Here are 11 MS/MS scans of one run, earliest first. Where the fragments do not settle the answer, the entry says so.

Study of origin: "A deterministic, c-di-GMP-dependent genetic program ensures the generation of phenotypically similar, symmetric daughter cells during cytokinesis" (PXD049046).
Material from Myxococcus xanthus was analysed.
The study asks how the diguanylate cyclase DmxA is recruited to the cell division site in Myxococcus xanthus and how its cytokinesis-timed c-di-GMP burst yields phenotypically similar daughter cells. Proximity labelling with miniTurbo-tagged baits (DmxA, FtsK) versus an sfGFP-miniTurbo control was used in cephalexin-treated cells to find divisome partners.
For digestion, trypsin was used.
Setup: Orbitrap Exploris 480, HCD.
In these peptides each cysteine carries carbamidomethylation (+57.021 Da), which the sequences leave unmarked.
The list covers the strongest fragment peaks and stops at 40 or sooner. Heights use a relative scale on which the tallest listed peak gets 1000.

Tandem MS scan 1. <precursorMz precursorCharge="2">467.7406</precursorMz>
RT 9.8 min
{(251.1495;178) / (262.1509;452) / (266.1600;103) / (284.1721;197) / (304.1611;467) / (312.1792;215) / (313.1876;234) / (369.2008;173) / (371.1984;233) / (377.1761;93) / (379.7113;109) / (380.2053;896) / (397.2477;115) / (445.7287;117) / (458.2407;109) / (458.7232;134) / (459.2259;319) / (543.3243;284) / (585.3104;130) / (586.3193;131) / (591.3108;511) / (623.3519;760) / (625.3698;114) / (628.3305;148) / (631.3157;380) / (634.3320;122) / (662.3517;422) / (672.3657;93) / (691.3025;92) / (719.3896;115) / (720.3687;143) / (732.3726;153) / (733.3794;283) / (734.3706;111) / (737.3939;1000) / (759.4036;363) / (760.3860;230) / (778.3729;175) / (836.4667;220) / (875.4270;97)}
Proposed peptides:
1) RFTPEER (75%)
2) other (25%)
Precursor neutral mass: 933.467 Da
Ion assignments: y2 (304.1611); b5 (631.3157); prec-NH3++ (459.2259); y6 (778.3729)

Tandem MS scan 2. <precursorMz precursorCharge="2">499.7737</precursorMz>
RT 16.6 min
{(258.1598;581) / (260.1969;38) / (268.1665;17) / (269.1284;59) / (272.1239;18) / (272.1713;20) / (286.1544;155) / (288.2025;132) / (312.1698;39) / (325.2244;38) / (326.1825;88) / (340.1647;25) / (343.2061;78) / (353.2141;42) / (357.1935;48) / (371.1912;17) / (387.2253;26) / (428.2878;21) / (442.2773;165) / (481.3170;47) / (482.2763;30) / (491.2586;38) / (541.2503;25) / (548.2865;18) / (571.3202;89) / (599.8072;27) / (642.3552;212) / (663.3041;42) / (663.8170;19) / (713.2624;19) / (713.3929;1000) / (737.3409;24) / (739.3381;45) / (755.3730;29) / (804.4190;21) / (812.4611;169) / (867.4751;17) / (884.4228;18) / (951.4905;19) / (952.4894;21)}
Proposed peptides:
1) WVAAEVPAR (99%)
Elemental formula: C46H71N13O12
Precursor neutral mass: 997.533 Da
Ion assignments: y7 (713.3929); a2 (258.1598); y6 (642.3552); y8 (812.4611); y4 (442.2773); b2 (286.1544); y5 (571.3202); y3-NH3 (326.1825); y3 (343.2061); b3 (357.1935); prec-NH3++ (491.2586); internal AAE (272.1239); internal VPA (268.1665); internal VAAE (371.1912)

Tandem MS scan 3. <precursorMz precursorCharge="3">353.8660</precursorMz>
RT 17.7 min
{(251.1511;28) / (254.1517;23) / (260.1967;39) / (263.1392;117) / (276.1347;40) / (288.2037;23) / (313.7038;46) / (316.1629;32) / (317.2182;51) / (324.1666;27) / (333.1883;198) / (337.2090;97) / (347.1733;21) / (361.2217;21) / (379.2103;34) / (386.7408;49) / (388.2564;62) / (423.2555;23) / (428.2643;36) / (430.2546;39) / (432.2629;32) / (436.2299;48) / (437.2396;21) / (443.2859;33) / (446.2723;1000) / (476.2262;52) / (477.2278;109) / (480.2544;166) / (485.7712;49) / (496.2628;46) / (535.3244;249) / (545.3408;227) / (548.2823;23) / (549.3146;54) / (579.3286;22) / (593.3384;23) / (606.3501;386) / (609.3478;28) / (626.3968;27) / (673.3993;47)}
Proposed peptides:
1) AESVHLYLK (90%)
Elemental formula: C49H78N12O14
Precursor neutral mass: 1058.576 Da
Ion assignments: y5++ (337.2090); y8-H2O++ (485.7712); y6++ (386.7408); y5 (673.3993); y7++ (430.2546); y2 (260.1967); y3 (423.2555)

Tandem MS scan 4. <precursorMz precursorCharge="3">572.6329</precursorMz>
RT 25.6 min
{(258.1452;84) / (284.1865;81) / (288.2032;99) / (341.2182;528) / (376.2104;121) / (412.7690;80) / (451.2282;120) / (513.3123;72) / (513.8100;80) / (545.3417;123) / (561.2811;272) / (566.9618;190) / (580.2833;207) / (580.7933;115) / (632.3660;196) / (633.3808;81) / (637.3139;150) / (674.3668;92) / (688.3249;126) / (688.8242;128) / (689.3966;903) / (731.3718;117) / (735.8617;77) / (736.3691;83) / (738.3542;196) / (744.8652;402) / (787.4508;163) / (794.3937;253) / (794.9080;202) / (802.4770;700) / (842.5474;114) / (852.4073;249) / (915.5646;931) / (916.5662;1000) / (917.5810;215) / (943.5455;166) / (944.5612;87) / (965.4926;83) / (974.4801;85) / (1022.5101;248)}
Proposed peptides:
1) KVISEHGLNTWFER (99%)
Elemental formula: C78H118N22O22
Taxon: Myxococcus xanthus
Precursor neutral mass: 1714.877 Da
Ion assignments: y12++ (744.8652); y13++ (794.3937); y6 (852.4073); y8 (1022.5101); y9++ (580.2833); y5 (738.3542); prec-NH3+++ (566.9618); y4 (637.3139); y11++ 13C (688.8242); y11++ (688.3249); b7++ (376.2104); y3 (451.2282); y12-H2O++ 13C (736.3691); y7 (965.4926); y12-H2O++ (735.8617)
Likely interfering peptide: VQLLGSGSILR (2+, m/z 571.85): y2 (288.2032); b3 (341.2182); y5 (545.3417); y7 (689.3966); y8 (802.4770); y9 (915.5646)

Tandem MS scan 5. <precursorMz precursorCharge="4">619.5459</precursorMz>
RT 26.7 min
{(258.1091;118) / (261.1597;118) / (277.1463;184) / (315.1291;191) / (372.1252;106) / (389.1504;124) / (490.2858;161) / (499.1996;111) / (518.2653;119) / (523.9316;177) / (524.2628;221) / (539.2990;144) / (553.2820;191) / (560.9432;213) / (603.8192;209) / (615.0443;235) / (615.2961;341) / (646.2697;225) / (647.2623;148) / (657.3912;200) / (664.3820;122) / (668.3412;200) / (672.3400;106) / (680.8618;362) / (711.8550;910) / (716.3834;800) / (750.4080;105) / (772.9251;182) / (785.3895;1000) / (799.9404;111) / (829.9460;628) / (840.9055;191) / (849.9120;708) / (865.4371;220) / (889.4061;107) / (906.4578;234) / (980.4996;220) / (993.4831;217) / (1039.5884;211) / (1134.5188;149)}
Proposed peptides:
1) QMEQFLEFSEETRGPLPHGSR (90%)
Elemental formula: C107H163N31O35S
Precursor neutral mass: 2474.154 Da
Ion assignments: y14++ (785.3895); y13++ (711.8550); y15++ (849.9120); prec-NH3++++ (615.2961); prec-H2O++++ (615.0443); y16++ (906.4578); b5-H2O (646.2697); y14+++ 13C (524.2628); y11++ (603.8192); y12++ (668.3412); y15-H2O++ (840.9055); y5 (553.2820); y5++ (277.1463); y14+++ (523.9316); y10++ (539.2990); b3 (389.1504); internal EQ (258.1091); internal FL (261.1597); b4-H2O (499.1996); b3-NH3 (372.1252)

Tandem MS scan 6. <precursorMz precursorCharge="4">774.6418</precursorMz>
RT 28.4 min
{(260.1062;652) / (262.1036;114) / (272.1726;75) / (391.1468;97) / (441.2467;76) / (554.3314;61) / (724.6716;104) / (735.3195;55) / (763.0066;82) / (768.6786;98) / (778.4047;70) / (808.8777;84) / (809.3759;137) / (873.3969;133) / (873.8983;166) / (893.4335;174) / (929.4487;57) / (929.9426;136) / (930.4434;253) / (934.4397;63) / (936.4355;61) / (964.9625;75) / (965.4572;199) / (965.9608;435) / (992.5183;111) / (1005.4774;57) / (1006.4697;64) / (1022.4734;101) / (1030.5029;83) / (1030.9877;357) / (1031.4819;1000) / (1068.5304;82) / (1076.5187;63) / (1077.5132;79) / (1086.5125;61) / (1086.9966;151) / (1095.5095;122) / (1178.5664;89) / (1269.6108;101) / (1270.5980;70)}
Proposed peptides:
1) LGQAAIPLAAGHSGEPDIQGGYVDYELTPR (90%)
Elemental formula: C137H211N37O45
Precursor neutral mass: 3094.538 Da
Ion assignments: y7 (893.4335); y20-NH3++ (1086.9966); y20++ (1095.5095); y11 (1269.6108); b5 (441.2467); y2 (272.1726); y6 (778.4047); b6 (554.3314); y20-H2O++ (1086.5125)
Likely interfering peptide: MQMALESVDHTAASIEEEAEK (3+, m/z 773.69): b2 (260.1062); b3 (391.1468); y8 (934.4397); y9 (1005.4774); y10 (1076.5187)

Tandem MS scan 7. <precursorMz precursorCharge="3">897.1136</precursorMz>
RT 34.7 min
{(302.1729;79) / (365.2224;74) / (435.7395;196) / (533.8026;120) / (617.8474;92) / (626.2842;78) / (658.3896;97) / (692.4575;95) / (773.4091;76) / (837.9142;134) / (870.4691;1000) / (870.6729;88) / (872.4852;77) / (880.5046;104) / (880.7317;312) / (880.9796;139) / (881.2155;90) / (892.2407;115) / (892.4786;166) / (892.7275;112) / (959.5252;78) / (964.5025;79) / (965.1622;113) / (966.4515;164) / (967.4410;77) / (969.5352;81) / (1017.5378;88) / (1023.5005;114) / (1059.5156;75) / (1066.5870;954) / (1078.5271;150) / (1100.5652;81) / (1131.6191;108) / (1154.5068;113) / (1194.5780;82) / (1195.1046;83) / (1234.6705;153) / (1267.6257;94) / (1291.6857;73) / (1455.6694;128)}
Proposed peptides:
1) SLTPPELLDDADMGPAPVPDVALAER (90%)
Elemental formula: C117H189N29O41S
Taxon: Myxococcus xanthus
Precursor neutral mass: 2688.319 Da
Ion assignments: y8 (870.4691); y10 (1066.5870); y8++ (435.7395); y12 (1234.6705); b14 (1455.6694); y10++ (533.8026); y6 (658.3896); b12 (1267.6257); y12++ (617.8474); y23++ (1194.5780); y9 (969.5352); b3 (302.1729); y7 (773.4091); y13 (1291.6857)

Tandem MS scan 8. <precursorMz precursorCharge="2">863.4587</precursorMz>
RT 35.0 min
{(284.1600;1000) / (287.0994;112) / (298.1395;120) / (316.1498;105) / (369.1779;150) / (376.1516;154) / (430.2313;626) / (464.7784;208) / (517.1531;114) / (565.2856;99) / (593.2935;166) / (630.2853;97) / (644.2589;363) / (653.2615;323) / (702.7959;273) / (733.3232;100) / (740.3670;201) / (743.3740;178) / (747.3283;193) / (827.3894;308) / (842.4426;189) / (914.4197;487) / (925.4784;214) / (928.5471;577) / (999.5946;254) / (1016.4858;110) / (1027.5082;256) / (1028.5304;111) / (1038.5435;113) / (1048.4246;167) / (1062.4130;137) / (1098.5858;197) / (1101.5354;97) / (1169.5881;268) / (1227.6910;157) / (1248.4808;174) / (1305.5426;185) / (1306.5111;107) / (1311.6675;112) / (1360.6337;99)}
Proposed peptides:
1) VESAPGAGAEFIVTLPAP (60%)
2) other (40%)
Precursor neutral mass: 1724.903 Da
Ion assignments: y3 (284.1600); b9 (740.3670); b4-H2O (369.1779); b3-H2O (298.1395); b14-H2O (1311.6675); b11 (1016.4858); b3 (316.1498)
Likely interfering peptide: YDAHPM(+15.99)SMVSSTVAALSSFYPDAK (3+, m/z 864.40): y4 (430.2313); y5 (593.2935); y7 (827.3894); y8 (914.4197); y9 (1027.5082); b9 (1048.4246); y11 (1169.5881)

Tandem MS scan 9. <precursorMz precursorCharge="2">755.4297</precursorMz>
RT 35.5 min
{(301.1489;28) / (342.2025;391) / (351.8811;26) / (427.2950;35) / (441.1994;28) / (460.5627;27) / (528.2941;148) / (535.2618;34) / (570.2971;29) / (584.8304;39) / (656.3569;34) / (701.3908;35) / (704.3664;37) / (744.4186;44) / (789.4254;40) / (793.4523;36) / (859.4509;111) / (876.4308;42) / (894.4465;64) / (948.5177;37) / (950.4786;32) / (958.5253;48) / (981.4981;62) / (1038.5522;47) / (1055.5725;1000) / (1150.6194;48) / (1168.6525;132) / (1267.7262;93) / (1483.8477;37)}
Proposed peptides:
1) LEVLPVDLDVLER (99%)
Elemental formula: C68H116N16O22
Taxon: Myxococcus xanthus
Precursor neutral mass: 1508.845 Da
Ion assignments: y9 (1055.5725); b3 (342.2025); y9++ (528.2941); y10 (1168.6525); y7 (859.4509); y11 (1267.7262); y8 (958.5253); y9-NH3 (1038.5522); y6 (744.4186); y10++ (584.8304)

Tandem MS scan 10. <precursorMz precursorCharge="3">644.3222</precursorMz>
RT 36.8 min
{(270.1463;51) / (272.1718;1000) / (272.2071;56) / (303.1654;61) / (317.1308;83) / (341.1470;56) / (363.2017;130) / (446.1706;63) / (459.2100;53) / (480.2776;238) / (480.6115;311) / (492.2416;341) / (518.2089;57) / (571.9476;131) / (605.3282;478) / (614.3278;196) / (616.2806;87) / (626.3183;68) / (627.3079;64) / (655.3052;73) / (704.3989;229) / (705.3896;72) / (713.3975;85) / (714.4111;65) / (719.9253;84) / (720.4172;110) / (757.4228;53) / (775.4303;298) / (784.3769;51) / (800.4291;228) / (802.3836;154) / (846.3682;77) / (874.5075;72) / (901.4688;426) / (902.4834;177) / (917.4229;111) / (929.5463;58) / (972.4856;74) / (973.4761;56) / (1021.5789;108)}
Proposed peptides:
1) NMAEAVTEAITSVNLDPR (99%)
Elemental formula: C80H135N23O30S
Precursor neutral mass: 1929.945 Da
Ion assignments: y2 (272.1718); y8 (901.4688); y7 (800.4291); y5 (614.3278); b6 (616.2806); y6 (713.3975); b3 (317.1308); b8 (846.3682); b4 (446.1706)

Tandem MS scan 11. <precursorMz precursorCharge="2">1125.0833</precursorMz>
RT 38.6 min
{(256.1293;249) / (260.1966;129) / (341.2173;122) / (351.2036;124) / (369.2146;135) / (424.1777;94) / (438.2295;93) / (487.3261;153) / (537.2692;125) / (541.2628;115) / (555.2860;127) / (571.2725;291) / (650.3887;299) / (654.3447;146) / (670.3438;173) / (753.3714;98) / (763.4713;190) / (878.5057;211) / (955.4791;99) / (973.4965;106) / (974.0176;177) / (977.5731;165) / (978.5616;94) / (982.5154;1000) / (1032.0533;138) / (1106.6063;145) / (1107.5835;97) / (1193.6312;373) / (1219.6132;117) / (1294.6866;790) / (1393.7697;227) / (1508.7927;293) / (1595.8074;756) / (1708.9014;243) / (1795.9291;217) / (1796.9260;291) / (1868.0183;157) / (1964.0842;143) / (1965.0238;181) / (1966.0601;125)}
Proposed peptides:
1) ADVPASLSDVTSEVDIYNLLK (99%)
Elemental formula: C99H161N23O36
Taxon: Myxococcus xanthus
Precursor neutral mass: 2248.152 Da
Ion assignments: y18++ (982.5154); y11 (1294.6866); y14 (1595.8074); y10 (1193.6312); y5 (650.3887); y13 (1508.7927); y16 13C (1796.9260); internal PASLSD (571.2725); internal PAS (256.1293); y15 (1708.9014); y12 (1393.7697); y16 (1795.9291); y7 (878.5057); y6 (763.4713); y18-NH3++ (974.0176); y8 (977.5731); y4 (487.3261); b7 (654.3447); y9 (1106.6063); y19++ (1032.0533); internal PASL (369.2146); y2 (260.1966); internal NLL (341.2173); b6 (541.2628); y18-H2O++ (973.4965); b10 (955.4791)